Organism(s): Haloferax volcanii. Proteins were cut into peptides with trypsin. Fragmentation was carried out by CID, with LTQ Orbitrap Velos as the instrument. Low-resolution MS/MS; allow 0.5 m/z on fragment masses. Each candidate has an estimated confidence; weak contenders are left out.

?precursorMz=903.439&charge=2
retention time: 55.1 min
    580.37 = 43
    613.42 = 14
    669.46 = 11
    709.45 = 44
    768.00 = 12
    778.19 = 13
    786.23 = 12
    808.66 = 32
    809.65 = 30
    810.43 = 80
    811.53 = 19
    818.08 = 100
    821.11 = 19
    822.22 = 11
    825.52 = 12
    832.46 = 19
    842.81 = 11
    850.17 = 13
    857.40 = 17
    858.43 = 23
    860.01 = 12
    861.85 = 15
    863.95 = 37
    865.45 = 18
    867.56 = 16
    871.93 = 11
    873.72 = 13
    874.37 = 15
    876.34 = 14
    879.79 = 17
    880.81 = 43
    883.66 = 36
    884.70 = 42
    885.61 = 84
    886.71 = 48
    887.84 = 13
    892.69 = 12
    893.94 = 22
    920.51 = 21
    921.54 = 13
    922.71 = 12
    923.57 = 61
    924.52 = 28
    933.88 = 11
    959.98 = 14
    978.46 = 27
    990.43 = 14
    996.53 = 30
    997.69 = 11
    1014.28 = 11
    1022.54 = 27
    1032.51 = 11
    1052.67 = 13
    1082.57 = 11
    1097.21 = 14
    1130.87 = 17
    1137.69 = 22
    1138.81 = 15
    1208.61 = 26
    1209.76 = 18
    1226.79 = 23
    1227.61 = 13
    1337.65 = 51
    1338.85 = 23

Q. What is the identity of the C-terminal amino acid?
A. It is arginine (R).

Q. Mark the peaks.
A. 580.37 y6 | 709.45 y7 +E | 810.43 y8 +T | 923.57 y9 +L | 1022.54 y10 +V | 1137.69 y11 +D | 1337.65 y13 +EA | 818.08 y16^2+ +PTV | 669.46 b7 | 883.66 b9 +DV | 996.53 b10 +L | 1226.79 b12 +TE | 865.45 b9-H2O | 1208.61 y12 or b12-H2O | 811.53 y8 isotope | 924.52 y9 isotope | 997.69 b10 isotope | 1138.81 y11 isotope | 1227.61 b12 isotope | 1338.85 y13 isotope

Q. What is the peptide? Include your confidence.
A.
1. GNPTVEADVLTESGGFGR - secure, 99%

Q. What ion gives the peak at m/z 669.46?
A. At m/z 669.46: b7, corresponding to the first 7 residues (GNPTVEA), charge 1+.

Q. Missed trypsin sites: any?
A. No, none.